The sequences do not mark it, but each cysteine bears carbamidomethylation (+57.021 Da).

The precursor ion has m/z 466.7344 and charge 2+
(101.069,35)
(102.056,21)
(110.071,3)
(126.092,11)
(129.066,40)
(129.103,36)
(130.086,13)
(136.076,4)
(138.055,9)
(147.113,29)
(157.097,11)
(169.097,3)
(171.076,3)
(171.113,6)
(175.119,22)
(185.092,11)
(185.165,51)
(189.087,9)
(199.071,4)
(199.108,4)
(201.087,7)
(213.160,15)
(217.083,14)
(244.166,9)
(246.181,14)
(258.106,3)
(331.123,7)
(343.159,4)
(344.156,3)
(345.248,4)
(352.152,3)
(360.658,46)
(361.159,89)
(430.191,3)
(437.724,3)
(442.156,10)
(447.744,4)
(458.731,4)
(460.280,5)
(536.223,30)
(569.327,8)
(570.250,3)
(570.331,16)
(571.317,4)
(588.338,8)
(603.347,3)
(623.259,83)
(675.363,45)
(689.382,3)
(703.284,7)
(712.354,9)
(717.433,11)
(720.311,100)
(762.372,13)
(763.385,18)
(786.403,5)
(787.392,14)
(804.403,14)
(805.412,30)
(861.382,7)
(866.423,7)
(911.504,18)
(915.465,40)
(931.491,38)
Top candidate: GAESQDVVK 0.90
PTMs: none
Error: -7.3 ppm
Cleavages seen: 7 of 8
Precursor neutral mass: 931.454 Da
Order taken from the database: G1-A2
Fragment assignments:
  675.363 y6
  129.066 b2
  129.103 y1-H2O
  101.069 a2
  147.113 y1
  102.056 E immonium
  570.331 y5-H2O
  246.181 y2
  787.392 y7-NH3
  804.403 y7
  130.086 y1-NH3
  588.338 y5
  331.123 internal-SQD
  786.403 y7-H2O
  460.280 y4
  343.159 internal-QDV
  571.317 y5-NH3
  345.248 y3
  430.191 internal-SQDV
  258.106 b3

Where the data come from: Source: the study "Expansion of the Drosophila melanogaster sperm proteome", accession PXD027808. The sample analysed here came from Drosophila melanogaster. Sample details: strain: w1118; material: sperm from seminal vesicles; time: 7 days old; medium: cornmeal medium. Digested with trypsin. MS instrument: Q Exactive.